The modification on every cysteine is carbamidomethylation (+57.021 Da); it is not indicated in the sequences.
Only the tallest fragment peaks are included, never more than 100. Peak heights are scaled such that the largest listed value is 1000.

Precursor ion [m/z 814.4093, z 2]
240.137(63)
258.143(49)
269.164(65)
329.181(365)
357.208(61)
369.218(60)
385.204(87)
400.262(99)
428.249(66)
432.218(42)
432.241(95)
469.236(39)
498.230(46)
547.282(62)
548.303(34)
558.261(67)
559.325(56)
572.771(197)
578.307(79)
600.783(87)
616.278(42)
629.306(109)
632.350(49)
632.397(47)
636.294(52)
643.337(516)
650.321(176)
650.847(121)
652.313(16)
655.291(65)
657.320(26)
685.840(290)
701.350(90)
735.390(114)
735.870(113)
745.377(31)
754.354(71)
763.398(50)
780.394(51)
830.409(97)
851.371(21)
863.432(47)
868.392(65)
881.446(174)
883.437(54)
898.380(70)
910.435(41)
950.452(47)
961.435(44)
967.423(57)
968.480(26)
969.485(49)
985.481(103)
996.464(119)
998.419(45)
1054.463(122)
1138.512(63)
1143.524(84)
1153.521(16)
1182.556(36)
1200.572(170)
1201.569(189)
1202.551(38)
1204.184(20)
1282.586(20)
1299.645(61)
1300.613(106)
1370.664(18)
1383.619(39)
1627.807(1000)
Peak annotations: 432.241 -> y4; 643.337 -> y6; 780.394 -> y7; 881.446 -> y8; 996.464 -> y9; 1143.524 -> y10; 1200.572 -> y11; 600.783 -> y11^2+; 1299.645 -> y12; 650.321 -> y12^2+; 1370.664 -> y13; 685.840 -> y13^2+; 258.143 -> b3; 329.181 -> b4; 428.249 -> b5; 632.350 -> b7; 985.481 -> b10; 357.208 -> y3-18; 863.432 -> y8-18; 432.218 -> y8-18^2+; 1182.556 -> y11-18; 1282.586 -> y12-17; 240.137 -> b3-18; 830.409 -> b9-18; 1627.807 -> p; 1201.569 -> y11 iso1
Putative peptide: GTVAVGFDTHPNGEVK
Posterior probability: 99%
Molecular formula: C71H110N20O24; Calculated mass: 1626.8002 Da; Explained intensity: 59%; Bonds covered: 9 of 15; Neutral mass: 1626.804 Da; Residues the ladder does not order: G1-V3, P11-N12, G13-K16

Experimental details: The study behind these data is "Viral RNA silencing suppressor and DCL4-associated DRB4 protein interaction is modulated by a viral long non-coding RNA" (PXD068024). The sample was prepared from Nicotiana benthamiana. Experimental condition: material: leaf; treatment: TurboID-EYFP-p14 (bait); extract: streptavidin enrichment of biotinylated proteins; dose: 200 µM biotin; time: 40 h post-infiltration plus 6 h biotin; method: timsTOF Pro 2, DDA. The proteins had been digested by trypsin.